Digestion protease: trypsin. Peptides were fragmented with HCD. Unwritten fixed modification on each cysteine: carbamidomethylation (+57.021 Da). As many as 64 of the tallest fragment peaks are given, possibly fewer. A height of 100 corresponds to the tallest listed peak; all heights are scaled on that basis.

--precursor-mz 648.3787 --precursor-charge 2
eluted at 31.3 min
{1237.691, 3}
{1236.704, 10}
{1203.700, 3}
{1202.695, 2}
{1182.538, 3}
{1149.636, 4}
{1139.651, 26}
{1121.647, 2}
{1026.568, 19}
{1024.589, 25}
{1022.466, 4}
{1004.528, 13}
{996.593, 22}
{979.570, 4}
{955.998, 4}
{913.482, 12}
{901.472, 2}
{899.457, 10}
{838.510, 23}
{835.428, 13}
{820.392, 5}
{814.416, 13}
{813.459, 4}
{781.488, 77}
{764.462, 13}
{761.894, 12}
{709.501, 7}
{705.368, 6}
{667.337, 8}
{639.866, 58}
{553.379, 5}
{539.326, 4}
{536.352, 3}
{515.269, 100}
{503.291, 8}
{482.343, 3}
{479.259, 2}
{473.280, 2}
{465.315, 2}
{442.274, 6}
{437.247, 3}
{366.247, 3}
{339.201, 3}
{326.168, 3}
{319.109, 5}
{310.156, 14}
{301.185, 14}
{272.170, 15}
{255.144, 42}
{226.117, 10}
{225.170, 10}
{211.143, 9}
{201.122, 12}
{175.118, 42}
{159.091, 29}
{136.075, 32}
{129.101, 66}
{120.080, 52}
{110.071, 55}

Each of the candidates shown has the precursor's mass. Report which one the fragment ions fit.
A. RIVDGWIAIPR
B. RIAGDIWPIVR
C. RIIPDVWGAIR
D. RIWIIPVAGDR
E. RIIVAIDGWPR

RIIVAIDGWPR, listed as E. Matched b and y fragment ions: 6 for A, 4 for B, 5 for C, 4 for D and 13 for E.

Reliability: very strong, 99%
Ion assignments:
y1 175.118
y2 272.170
y4 515.269
y7 814.416
y8 913.482
y9 1026.568
y10 1139.651
b4 482.343
b5 553.379
b7 781.488
b8 838.510
b9 1024.589
b10 1121.647
y2-NH3 255.144
b3-NH3 366.247
b4-NH3 465.315
b5-NH3 536.352
b7-NH3 764.462
a9 996.593
precursor-NH3^2 639.866
W immonium 159.091